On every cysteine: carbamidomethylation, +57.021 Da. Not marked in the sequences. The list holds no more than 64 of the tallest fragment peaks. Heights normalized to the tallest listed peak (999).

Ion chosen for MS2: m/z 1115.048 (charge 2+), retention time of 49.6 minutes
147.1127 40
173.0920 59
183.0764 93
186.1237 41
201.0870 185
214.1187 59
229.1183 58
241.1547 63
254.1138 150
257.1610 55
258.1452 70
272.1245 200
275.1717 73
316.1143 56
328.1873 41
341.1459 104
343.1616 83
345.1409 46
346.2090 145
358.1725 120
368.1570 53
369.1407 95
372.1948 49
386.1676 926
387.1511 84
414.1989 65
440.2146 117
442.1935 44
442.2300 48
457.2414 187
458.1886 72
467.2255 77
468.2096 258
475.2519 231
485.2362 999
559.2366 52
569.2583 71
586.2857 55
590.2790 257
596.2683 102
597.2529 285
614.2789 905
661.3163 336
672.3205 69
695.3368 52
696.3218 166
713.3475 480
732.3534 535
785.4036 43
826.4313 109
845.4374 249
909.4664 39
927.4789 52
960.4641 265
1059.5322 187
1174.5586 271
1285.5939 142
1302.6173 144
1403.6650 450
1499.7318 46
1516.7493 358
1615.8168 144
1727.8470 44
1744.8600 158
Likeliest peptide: (+26.02)-SSANVEVLTQDVDIAADEAQK
Conf.: unlikely, 35%
Also possible: none
Identified fragments: y1 = 147.1127, y2 = 275.1717, y3 = 346.2090, y4 = 475.2519, y5 = 590.2790, y6 = 661.3163, y7 = 732.3534, y8 = 845.4374, y9 = 960.4641, y10 = 1059.5322, y11 = 1174.5586, y12 = 1302.6173, y13 = 1403.6650, y14 = 1516.7493, y15 = 1615.8168, y16 = 1744.8600, b2 = 201.0870, b3 = 272.1245, b4 = 386.1676, b5 = 485.2362, b6 = 614.2789, b7 = 713.3475, b8 = 826.4313, b9 = 927.4789, y2-H2O = 257.1610, y2-NH3 = 258.1452, y4-H2O = 457.2414, y12-NH3 = 1285.5939, y14-NH3 = 1499.7318, y16-NH3 = 1727.8470, b2-H2O = 183.0764, b3-H2O = 254.1138, b4-H2O = 368.1570, b4-NH3 = 369.1407, b5-H2O = 467.2255, b5-NH3 = 468.2096, b6-H2O = 596.2683, b6-NH3 = 597.2529, b7-H2O = 695.3368, b7-NH3 = 696.3218, b9-H2O = 909.4664, a2 = 173.0920, a4 = 358.1725, a6 = 586.2857, internal-NV-CO = 186.1237, internal-NV = 214.1187, internal-VE = 229.1183, internal-ADE = 316.1143, internal-VEV = 328.1873, internal-NVE = 343.1616, internal-TQD = 345.1409, internal-AADE = 387.1511, internal-ANVE = 414.1989, internal-NVEV = 442.2300, internal-QDVD = 458.1886

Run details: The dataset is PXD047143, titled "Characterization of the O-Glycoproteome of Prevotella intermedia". The sample was taken from Prevotella intermedia ATCC 25611 = DSM 20706. Sample details: strain: ATCC 25611. Proteins were proteolysed with trypsin. These spectra were measured on Orbitrap Fusion Lumos.